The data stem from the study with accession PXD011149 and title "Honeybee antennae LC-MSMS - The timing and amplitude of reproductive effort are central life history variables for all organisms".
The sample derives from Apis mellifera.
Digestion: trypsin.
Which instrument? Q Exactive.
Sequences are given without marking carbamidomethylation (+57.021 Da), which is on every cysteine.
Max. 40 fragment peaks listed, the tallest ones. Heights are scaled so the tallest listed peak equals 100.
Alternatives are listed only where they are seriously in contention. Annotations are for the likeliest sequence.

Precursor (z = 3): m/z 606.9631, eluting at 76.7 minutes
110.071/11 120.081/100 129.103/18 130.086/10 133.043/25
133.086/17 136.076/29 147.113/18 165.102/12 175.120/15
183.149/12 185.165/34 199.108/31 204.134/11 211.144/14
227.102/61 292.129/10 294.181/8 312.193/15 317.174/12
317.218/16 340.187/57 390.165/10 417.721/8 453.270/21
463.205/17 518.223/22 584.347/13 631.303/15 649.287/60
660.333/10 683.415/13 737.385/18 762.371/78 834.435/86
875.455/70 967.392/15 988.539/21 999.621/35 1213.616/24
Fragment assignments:
ion	m/z
immonium F	120.081
y1-H2O	129.103
y1-NH3	130.086
immonium C(cam)	133.043
immonium Y	136.076
y1	147.113
y2	204.134
y3	317.218
int. PEY	390.165
y7(2+)	417.721
int. PEYQ	518.223
b7-H2O	660.333
y6	737.385
y7	834.435
Ranking: {"SGLGYSLFCPEYQLGK": "90%"}
Modifications: only the fixed ones; Elemental formula: C83H123N19O25S; Calculated mass: 1817.8658 Da; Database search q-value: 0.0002; Species: Apis mellifera; Neutral mass: 1817.867 Da; Residues the ladder does not order: S1-C9, E11-Q13